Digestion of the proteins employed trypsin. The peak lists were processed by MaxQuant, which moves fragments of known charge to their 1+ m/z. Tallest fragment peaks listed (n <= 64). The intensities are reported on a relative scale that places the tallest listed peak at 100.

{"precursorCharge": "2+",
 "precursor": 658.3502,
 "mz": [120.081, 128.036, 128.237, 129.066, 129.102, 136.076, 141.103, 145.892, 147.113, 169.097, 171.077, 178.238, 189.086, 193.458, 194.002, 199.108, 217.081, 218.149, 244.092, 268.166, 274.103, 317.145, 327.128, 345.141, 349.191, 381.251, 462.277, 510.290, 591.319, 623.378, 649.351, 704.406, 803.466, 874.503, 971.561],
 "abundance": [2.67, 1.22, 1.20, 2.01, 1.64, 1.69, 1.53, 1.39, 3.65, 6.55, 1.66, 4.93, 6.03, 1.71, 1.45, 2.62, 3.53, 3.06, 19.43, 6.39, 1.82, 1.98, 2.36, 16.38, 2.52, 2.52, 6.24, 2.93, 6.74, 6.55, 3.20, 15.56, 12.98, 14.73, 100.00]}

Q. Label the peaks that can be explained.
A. 147.113 y1 +K | 218.149 y2 +A | 349.191 y3 +M | 462.277 y4 +L | 591.319 y5 +E | 704.406 y6 +L | 803.466 y7 +V | 874.503 y8 +A | 971.561 y9 +P | 129.066 b2 +AG | 244.092 b3 +D | 345.141 b4 +T | 129.102 y1-H2O | 327.128 b4-H2O | 317.145 a4 | 649.351 precursor-H2O++ | 141.103 internal PA-CO | 169.097 internal PA | 189.086 internal DT-CO | 199.108 internal TP | 217.081 internal DT | 268.166 internal PAV | 274.103 internal GDT | 381.251 internal PAVL | 510.290 internal PAVLE | 623.378 internal PAVLEL

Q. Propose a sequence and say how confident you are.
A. AGDTPAVLELMAK, probability 0.99

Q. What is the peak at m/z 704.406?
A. Peak m/z 704.406 -> y6: the last 6 residues (LELMAK), charge 1+.